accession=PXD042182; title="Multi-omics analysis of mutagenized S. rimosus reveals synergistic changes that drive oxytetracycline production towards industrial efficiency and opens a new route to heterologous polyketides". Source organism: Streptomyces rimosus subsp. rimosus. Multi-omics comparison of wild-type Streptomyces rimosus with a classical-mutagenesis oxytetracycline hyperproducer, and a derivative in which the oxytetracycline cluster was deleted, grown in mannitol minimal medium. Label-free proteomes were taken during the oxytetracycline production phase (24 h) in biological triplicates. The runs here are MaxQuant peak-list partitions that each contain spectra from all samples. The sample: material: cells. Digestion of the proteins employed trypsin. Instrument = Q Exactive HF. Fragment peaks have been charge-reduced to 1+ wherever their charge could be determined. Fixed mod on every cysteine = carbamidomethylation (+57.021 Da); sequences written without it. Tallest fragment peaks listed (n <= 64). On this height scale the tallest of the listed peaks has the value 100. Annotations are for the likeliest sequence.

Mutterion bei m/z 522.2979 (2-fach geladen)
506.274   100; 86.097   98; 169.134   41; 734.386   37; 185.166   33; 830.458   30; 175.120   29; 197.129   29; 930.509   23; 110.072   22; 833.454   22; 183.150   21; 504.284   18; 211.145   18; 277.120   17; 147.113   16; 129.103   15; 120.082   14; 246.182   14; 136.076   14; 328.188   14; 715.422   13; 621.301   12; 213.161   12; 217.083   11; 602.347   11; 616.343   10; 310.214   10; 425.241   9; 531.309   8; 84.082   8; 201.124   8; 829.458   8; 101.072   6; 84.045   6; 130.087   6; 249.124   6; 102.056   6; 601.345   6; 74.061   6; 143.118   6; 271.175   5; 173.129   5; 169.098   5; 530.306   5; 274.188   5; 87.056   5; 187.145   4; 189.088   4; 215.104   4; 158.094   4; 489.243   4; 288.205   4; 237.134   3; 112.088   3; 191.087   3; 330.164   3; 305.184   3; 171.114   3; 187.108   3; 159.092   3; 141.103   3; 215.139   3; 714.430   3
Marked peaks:
175.12	y1 +R
506.27	y4 +PAY
621.30	y5 +D
734.39	y6 +L
833.45	y7 +V
930.51	y8 +P
211.15	b2 +LP
310.21	b3 +V
158.09	y1-NH3
489.24	y4-NH3
183.15	a2
141.10	int PA-CO
169.10	int PA
169.13	int PV-CO
185.17	int VL-CO
197.13	int PV
213.16	int VL
328.19	int VLD
425.24	int PVLD
86.10	immonium L/I
112.09	immonium R-NH3
136.08	immonium Y
Leading candidate: LPVLDPAYR - 99%
PTMs: none; Elemental formula: C49H78N12O13; Mass error: +0.1 ppm; Share of listed intensity explained: 61%; Backbone bonds with an ion: 6 of 8; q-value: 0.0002; Source protein: Alpha/beta hydrolase family protein (SRIMR7_31860, A0ABY3Z8Y9); Protein positions: 189-197; Taxon: Streptomyces rimosus; Observed mass: 1042.581 Da; Order taken from the database: P6-Y8